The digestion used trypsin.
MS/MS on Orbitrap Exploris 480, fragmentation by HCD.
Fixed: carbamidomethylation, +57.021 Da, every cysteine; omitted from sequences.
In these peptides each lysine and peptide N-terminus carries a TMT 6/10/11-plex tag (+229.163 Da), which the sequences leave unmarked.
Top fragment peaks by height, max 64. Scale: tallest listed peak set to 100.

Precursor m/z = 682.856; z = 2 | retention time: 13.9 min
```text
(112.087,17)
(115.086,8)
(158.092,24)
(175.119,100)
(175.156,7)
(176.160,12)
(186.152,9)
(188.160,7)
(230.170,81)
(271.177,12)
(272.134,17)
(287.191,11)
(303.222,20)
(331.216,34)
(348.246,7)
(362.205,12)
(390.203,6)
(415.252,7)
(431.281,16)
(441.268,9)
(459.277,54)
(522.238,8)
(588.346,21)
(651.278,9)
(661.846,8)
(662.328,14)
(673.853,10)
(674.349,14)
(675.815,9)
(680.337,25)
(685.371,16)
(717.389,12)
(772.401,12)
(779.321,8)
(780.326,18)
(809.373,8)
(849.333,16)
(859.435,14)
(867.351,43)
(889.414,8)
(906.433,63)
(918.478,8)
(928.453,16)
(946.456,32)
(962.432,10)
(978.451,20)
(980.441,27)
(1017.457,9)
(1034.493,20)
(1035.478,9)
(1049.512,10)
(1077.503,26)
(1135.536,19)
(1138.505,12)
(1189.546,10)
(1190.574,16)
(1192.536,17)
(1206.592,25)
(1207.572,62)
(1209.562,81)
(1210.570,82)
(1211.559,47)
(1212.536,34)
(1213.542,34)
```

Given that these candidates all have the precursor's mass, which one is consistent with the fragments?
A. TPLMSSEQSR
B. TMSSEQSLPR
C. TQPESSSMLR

(C)

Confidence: 99%
Explained peaks: y1 175.119; y6 680.337; y7 809.373; y8 906.433; y9 1034.493; b1 331.216; b2 459.277; b4 685.371; b5 772.401; b6 859.435; b7 946.456; b8 1077.503; b9 1190.574; y1-NH3 158.092; y2-NH3 271.177; y6-H2O 662.328; y8-NH3 889.414; y9-NH3 1017.457; b2-H2O 441.268; b7-H2O 928.453; a1 303.222; a2 431.281; a8 1049.512; prec-H2O(2+) 673.853; prec-NH3(2+) 674.349; Imm-R-NH3 112.087; cleaved tag 230.170